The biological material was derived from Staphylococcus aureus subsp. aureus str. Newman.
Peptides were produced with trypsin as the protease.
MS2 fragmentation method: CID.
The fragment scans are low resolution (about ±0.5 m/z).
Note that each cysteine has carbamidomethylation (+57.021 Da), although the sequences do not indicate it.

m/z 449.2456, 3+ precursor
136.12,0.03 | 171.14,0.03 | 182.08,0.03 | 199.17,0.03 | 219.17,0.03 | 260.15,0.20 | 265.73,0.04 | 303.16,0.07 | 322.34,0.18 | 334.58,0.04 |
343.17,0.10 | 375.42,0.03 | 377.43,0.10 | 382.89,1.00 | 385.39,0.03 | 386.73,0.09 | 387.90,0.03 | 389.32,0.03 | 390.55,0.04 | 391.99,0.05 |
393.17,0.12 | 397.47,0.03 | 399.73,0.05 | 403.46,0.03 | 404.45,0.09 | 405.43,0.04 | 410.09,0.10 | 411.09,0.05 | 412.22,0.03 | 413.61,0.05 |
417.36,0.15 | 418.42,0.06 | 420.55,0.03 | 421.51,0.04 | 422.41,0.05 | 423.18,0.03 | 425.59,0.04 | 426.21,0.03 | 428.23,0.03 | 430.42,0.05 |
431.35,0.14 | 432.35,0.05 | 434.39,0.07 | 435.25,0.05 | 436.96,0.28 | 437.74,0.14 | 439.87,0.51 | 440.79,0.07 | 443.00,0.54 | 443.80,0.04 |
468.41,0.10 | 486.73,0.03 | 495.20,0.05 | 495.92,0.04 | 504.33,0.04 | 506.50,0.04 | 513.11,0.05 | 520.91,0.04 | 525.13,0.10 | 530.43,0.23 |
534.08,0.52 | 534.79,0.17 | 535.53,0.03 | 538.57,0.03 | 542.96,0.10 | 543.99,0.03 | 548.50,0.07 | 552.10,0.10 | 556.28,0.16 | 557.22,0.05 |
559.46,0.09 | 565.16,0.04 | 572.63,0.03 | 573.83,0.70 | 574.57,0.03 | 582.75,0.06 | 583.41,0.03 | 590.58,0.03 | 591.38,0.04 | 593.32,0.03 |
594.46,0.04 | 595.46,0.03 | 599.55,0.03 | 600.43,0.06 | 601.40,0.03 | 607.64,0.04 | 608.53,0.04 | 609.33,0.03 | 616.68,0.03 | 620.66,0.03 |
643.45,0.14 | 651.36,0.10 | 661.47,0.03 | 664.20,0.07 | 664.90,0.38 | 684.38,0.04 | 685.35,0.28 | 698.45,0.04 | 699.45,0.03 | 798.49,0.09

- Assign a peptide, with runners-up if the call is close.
  QAPNYEIINRK, 99%

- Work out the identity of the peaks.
    303.16 y2
  417.36 y3
  530.43 y4
  643.45 y5
  322.34 y5^2+
  386.73 y6^2+
  468.41 y7^2+
  573.83 y9^2+
  382.89 y9^3+
  393.17 b4-H2O
  556.28 b5-H2O
  685.35 b6-H2O
  343.17 b6-H2O^2+
  798.49 b7-H2O
  136.12 Y immonium
  418.42 y3 M+1
  557.22 b5-H2O M+1

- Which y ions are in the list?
  y2, y3, y4, y5, y6, y7 and y9.